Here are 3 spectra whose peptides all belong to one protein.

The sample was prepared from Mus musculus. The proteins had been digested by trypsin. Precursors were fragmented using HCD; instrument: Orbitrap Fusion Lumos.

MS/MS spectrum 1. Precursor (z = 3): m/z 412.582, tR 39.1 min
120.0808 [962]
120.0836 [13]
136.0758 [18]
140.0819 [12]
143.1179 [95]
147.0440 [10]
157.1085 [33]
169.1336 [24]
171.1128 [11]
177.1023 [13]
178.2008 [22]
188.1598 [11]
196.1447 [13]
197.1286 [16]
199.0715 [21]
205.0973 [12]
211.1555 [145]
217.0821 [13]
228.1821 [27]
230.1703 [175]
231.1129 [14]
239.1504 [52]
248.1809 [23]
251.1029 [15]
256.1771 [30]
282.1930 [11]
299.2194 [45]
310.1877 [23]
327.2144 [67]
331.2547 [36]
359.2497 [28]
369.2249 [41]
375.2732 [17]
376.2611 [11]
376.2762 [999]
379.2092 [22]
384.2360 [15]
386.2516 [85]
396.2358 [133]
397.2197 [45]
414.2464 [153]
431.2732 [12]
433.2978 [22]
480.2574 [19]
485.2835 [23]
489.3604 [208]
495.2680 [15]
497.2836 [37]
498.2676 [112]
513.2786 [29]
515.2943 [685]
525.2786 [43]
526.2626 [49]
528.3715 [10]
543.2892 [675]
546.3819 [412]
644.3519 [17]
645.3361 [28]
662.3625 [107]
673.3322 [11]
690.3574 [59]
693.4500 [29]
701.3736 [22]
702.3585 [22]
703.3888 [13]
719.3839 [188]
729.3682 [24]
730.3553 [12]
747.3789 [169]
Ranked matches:
- RVASEFGLK[TMT6plex], 99%
Fragment annotation: [(120.0808, "b2-NH3++"), (143.1179, "internal-VA-CO"), (171.1128, "internal-VA"), (177.1023, "internal-FG-CO"), (199.0715, "internal-SE-H2O"), (205.0973, "internal-FG"), (217.0821, "internal-SE"), (228.1821, "a2"), (230.1703, "cleaved tag"), (239.1504, "b2-NH3"), (256.1771, "b2"), (299.2194, "a3"), (310.1877, "b3-NH3"), (327.2144, "b3"), (359.2497, "y1-NH3"), (376.2762, "y1"), (386.2516, "a4"), (396.2358, "b4-H2O"), (397.2197, "b4-NH3"), (414.2464, "b4"), (489.3604, "y2"), (515.2943, "a5"), (525.2786, "b5-H2O"), (526.2626, "b5-NH3"), (528.3715, "y3-H2O"), (543.2892, "b5"), (546.3819, "y3"), (662.3625, "a6"), (673.3322, "b6-NH3"), (690.3574, "b6"), (693.4500, "y4"), (719.3839, "a7"), (729.3682, "b7-H2O"), (730.3553, "b7-NH3"), (747.3789, "b7")]

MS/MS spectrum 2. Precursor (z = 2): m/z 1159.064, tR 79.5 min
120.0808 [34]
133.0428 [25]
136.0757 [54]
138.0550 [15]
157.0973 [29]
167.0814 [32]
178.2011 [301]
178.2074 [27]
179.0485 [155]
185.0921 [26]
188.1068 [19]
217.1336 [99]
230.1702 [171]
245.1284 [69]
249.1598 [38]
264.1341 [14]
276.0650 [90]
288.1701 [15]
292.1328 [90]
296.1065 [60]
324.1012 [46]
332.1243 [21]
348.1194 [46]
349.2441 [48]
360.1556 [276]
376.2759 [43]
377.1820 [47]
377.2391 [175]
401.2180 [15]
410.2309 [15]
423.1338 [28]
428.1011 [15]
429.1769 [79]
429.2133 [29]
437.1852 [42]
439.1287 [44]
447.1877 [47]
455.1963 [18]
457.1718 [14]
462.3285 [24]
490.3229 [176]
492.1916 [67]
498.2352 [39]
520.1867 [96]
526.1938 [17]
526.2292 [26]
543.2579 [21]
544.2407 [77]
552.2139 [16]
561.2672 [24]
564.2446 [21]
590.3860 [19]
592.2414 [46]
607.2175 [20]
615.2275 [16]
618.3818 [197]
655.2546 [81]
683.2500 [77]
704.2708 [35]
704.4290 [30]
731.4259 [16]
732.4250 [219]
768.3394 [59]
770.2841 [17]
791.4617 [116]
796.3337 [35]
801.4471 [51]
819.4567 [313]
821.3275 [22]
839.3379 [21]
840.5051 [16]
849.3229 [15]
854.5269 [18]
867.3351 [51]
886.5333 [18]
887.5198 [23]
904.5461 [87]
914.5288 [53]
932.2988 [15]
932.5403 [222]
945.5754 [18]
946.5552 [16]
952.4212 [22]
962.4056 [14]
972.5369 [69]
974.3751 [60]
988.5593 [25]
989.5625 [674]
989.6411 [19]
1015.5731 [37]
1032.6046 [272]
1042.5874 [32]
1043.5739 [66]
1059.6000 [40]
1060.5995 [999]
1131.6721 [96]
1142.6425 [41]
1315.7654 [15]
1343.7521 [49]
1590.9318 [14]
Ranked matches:
- [TMT6plex]-FLQNSLGAVPSPFDC[Carbamidomethyl]YLC[Carbamidomethyl], 99%
Fragment annotation: [(120.0808, "F immonium"), (133.0428, "C(cam) immonium"), (136.0757, "Y immonium"), (157.0973, "internal-PS-CO"), (167.0814, "internal-PS-H2O"), (179.0485, "y1"), (185.0921, "internal-PS"), (217.1336, "internal-PF-CO"), (230.1702, "cleaved tag"), (245.1284, "internal-PF"), (276.0650, "internal-DC[Carbamidomethyl]"), (292.1328, "y2"), (296.1065, "internal-C[Carbamidomethyl]Y-CO"), (324.1012, "internal-C[Carbamidomethyl]Y"), (349.2441, "a1"), (360.1556, "internal-PFD"), (377.2391, "b1"), (423.1338, "internal-FDC[Carbamidomethyl]"), (429.2133, "internal-PSPF"), (437.1852, "y3-H2O"), (439.1287, "internal-DC[Carbamidomethyl]Y"), (447.1877, "internal-SPFD"), (455.1963, "y3"), (462.3285, "a2"), (490.3229, "b2"), (520.1867, "internal-PFDC[Carbamidomethyl]"), (544.2407, "internal-PSPFD"), (552.2139, "internal-DC[Carbamidomethyl]YL"), (590.3860, "a3"), (615.2275, "y4"), (618.3818, "b3"), (683.2500, "internal-PFDC[Carbamidomethyl]Y"), (704.2708, "internal-PSPFDC[Carbamidomethyl]"), (704.4290, "a4"), (732.4250, "b4"), (791.4617, "a5"), (796.3337, "internal-PFDC[Carbamidomethyl]YL"), (801.4471, "b5-H2O"), (819.4567, "b5"), (904.5461, "a6"), (914.5288, "b6-H2O"), (932.5403, "b6"), (972.5369, "b7-NH3"), (974.3751, "y7"), (989.5625, "b7"), (1032.6046, "a8"), (1042.5874, "b8-H2O"), (1043.5739, "b8-NH3"), (1060.5995, "b8"), (1142.6425, "b9-NH3"), (1315.7654, "a11"), (1343.7521, "b11")]

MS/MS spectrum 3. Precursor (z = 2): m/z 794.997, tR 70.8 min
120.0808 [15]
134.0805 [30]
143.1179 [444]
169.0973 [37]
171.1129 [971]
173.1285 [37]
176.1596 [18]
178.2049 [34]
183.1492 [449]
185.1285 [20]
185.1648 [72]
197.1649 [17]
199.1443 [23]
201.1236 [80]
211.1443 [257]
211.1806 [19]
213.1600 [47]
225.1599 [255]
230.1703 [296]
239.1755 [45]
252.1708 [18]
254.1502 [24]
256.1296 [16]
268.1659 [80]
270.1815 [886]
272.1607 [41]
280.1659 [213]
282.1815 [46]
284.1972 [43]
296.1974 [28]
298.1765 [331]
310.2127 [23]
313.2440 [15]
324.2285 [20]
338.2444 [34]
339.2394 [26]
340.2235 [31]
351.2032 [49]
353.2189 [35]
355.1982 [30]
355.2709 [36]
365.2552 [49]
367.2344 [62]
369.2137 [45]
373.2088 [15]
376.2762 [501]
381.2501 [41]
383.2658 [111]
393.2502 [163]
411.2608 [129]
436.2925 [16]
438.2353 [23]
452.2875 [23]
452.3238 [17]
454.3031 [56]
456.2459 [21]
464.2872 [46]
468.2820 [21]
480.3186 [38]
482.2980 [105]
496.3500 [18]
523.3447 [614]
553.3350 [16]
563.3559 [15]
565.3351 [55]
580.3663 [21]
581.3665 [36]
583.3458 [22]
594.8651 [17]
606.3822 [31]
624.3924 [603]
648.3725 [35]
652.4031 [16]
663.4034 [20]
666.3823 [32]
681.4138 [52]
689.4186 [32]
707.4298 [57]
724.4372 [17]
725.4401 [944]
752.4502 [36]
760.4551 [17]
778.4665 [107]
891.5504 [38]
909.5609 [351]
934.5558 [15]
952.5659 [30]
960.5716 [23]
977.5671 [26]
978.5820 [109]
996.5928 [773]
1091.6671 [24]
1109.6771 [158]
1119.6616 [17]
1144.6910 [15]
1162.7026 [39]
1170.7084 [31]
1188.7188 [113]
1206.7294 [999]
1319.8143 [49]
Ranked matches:
- AVVLPISLATTFK[TMT6plex], 99%
Fragment annotation: [(120.0808, "F immonium"), (143.1179, "a2"), (171.1129, "b2"), (173.1285, "internal-IS-CO"), (183.1492, "internal-LP-CO"), (185.1285, "internal-LA"), (185.1648, "internal-VL-CO"), (199.1443, "internal-VV"), (201.1236, "internal-IS"), (211.1443, "internal-LP"), (213.1600, "internal-VL"), (230.1703, "cleaved tag"), (252.1708, "b3-H2O"), (254.1502, "internal-SLA-H2O"), (270.1815, "b3"), (272.1607, "internal-SLA"), (280.1659, "internal-PIS-H2O"), (298.1765, "internal-PIS"), (310.2127, "internal-VLP"), (324.2285, "internal-LPI"), (355.2709, "a4"), (365.2552, "b4-H2O"), (373.2088, "internal-SLAT"), (376.2762, "y1"), (383.2658, "b4"), (411.2608, "internal-LPIS"), (452.3238, "a5"), (480.3186, "b5"), (482.2980, "internal-PISLA"), (523.3447, "y2"), (583.3458, "internal-PISLAT"), (594.8651, "y9-H2O++"), (606.3822, "y3-H2O"), (624.3924, "y3"), (707.4298, "y4-H2O"), (725.4401, "y4"), (778.4665, "y5-H2O"), (891.5504, "y6-H2O"), (909.5609, "y6"), (978.5820, "y7-H2O"), (996.5928, "y7"), (1091.6671, "y8-H2O"), (1109.6771, "y8"), (1188.7188, "y9-H2O"), (1206.7294, "y9"), (1319.8143, "y10")]

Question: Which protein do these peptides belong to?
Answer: Cystathionine gamma-lyase (Cth, Q8VCN5).

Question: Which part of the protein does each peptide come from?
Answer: AVVLPISLATTFK (35-47), RVASEFGLK (122-130), FLQNSLGAVPSPFDCYLC (237-254).

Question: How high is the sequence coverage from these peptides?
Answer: Residues covered: 40; residues in the protein: 398; coverage: 10%.